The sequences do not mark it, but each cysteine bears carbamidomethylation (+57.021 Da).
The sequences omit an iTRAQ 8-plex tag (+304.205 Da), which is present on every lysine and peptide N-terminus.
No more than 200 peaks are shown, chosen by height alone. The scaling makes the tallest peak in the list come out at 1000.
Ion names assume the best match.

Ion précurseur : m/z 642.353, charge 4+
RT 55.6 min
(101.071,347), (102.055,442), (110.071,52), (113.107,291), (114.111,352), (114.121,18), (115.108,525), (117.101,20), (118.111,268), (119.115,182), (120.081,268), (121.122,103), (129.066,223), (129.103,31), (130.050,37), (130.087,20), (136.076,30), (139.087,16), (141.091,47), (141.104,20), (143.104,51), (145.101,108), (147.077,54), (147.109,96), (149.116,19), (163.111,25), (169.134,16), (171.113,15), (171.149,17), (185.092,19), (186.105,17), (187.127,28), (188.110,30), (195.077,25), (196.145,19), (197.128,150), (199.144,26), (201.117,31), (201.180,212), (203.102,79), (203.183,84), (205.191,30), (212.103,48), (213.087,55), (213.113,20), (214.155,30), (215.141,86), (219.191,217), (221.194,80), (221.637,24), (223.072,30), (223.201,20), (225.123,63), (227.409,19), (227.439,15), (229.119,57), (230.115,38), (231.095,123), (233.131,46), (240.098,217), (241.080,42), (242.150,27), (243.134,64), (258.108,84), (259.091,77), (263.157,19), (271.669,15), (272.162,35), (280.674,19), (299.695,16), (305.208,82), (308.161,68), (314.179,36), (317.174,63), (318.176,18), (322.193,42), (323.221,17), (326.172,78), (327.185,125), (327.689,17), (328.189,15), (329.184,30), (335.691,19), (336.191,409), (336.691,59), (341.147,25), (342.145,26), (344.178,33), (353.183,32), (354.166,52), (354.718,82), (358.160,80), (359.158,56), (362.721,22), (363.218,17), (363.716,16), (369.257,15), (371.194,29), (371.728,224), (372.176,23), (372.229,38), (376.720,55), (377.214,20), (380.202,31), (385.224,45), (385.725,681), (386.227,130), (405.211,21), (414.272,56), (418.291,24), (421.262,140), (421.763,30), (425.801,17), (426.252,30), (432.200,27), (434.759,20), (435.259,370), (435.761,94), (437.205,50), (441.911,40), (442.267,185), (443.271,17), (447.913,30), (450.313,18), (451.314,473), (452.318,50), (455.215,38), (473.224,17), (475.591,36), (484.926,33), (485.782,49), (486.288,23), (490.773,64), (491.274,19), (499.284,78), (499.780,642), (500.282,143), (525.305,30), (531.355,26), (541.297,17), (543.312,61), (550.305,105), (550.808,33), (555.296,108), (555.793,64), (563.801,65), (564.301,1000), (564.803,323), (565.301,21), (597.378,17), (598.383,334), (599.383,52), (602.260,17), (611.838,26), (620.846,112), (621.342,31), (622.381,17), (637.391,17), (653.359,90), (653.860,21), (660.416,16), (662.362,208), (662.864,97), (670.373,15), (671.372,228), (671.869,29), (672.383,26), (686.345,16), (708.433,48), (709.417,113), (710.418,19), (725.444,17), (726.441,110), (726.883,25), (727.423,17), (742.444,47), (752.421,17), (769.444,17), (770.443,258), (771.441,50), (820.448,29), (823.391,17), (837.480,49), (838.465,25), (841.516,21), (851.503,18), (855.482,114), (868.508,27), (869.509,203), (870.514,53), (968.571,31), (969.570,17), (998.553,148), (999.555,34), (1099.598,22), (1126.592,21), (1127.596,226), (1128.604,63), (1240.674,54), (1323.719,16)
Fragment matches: y1 +K (451.314); y2 +F (598.383); y2²⁺ (299.695); y3 +Q (726.441); y4 +E (855.482); y5 +L (968.571); b1 +H (442.267); b1²⁺ (221.637); b2 +T (543.312); b2²⁺ (272.162); b3 +Q (671.372); b3²⁺ (336.191); b4 +V (770.443); b4²⁺ (385.725); b5 +V (869.509); b5²⁺ (435.259); b6 +E (998.553); b6²⁺ (499.780); b7 +E (1127.596); b7²⁺ (564.301); b8 +L (1240.674); b8²⁺ (620.846); y3-H2O (708.433); y3-NH3 (709.417); y4-H2O (837.480); y4-NH3 (838.465); b2-H2O (525.305); b2-H2O²⁺ (263.157); b3-H2O (653.359); b3-H2O²⁺ (327.185); b4-H2O²⁺ (376.720); b4-NH3²⁺ (377.214); b5-H2O (851.503); b5-H2O²⁺ (426.252); b6-H2O²⁺ (490.773); b7-H2O²⁺ (555.296); b8-H2O²⁺ (611.838); b9-H2O (1323.719); b9-H2O²⁺ (662.362); b10-H2O²⁺ (726.883); a1 (414.272); a4 (742.444); a5 (841.516); a7 (1099.598); int. VV-CO (171.149); int. VV (199.144); int. TE-CO (203.102); int. TQ-H2O (212.103); int. TE-H2O (213.087); int. QL-CO (214.155); int. EL-H2O (225.123); int. VE (229.119); int. TQ (230.115); int. TE (231.095); int. EQ-H2O (240.098); int. EE-H2O (241.080); int. QL (242.150); int. EL (243.134); int. EQ (258.108); int. EE (259.091); int. ELT-H2O (326.172); int. ELT (344.178); int. EQL-H2O (353.183); int. EEL-H2O (354.166); int. VEE (358.160); int. EQL (371.194); int. EEL (372.176); int. EELT (473.224); imm Q (101.071); imm E (102.055); imm H (110.071); cleaved tag (305.208); reporter (113.107); reporter (114.111); reporter (114.121); reporter (115.108); reporter (117.101); reporter (118.111); reporter (119.115); reporter (121.122); b3-H2O²⁺ M+1 (327.689); b3²⁺ M+1 (336.691); b4²⁺ M+1 (386.227); b5²⁺ M+1 (435.761); b1 M+1 (443.271); y1 M+1 (452.318); b6-H2O²⁺ M+1 (491.274); b6²⁺ M+1 (500.282); b7-H2O²⁺ M+1 (555.793); b7²⁺ M+1 (564.803); b7²⁺ M+2 (565.301); y2 M+1 (599.383); b8²⁺ M+1 (621.342); b9-H2O²⁺ M+1 (662.864); y3-NH3 M+1 (710.418); b4 M+1 (771.441); b5 M+1 (870.514); y5 M+1 (969.570); b6 M+1 (999.555); b7 M+1 (1128.604)
Leading candidate: HTQVVEELTEQLEQFK
Posterior probability: 0.99
Modifications: only the fixed ones | Calculated monoisotopic mass: 2565.3900 Da | Matched intensity: 73% | Order not shown by the fragments: T9-Q11

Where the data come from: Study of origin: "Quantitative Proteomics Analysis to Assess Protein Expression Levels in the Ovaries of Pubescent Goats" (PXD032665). Organism of origin: Capra hircus. Recorded for this sample: strain: Anhui white goat; material: ovary; itraq mix: prepubertal and pubertal ovaries. The protease used was trypsin. Data acquired on Q Exactive HF.